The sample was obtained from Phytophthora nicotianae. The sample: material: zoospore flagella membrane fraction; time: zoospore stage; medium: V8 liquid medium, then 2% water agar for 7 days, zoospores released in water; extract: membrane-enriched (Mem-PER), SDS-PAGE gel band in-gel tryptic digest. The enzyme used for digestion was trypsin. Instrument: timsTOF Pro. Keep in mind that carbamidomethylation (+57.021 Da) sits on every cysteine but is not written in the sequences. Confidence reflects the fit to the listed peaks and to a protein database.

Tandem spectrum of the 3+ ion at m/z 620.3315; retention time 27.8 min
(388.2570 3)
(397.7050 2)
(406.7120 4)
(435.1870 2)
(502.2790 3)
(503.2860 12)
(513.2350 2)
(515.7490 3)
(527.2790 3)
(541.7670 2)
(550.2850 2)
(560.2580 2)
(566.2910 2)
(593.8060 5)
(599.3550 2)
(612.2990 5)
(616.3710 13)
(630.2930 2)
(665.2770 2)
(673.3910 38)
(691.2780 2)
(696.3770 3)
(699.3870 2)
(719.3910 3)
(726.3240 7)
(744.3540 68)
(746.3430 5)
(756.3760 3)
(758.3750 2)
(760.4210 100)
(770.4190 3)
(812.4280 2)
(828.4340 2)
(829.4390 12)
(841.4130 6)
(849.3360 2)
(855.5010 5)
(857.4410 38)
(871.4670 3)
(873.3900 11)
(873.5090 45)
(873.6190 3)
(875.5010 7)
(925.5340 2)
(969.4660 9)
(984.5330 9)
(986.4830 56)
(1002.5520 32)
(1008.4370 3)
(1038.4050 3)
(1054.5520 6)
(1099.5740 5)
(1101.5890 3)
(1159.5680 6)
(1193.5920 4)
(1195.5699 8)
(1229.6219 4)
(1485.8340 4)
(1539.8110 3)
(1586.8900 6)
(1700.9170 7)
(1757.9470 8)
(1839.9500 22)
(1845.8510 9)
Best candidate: TGDVKDQIELSGIDLQK
Assignment confidence: 0.99
Runners-up: -
Modified residues: none; Calculated monoisotopic mass: 1857.9684 Da; Precursor error: +2.3 ppm; Share of listed intensity explained: 70%; Cleavages seen: 10 of 16; From protein: Large ribosomal subunit protein uL6 alpha-beta domain-containing protein (L914_13817, W2KPB4); Residues: 134-150; Organism: Phytophthora nicotianae; Precursor neutral mass: 1857.973 Da; Residues the ladder does not order: D3-Q7, L15-K17
Assigned peaks:
- 760.4210: y7
- 744.3540: b7
- 986.4830: b9
- 873.5090: y8
- 673.3910: y6
- 857.4410: b8
- 1002.5520: y9
- 616.3710: y5
- 503.2860: y4
- 984.5330: y9-H2O
- 969.4660: b9-NH3
- 1757.9470: y16
- 1700.9170: y15
- 855.5010: y8-H2O
- 593.8060: b11(2+)
- 1099.5740: b10
- 388.2570: y3
- 550.2850: b10(2+)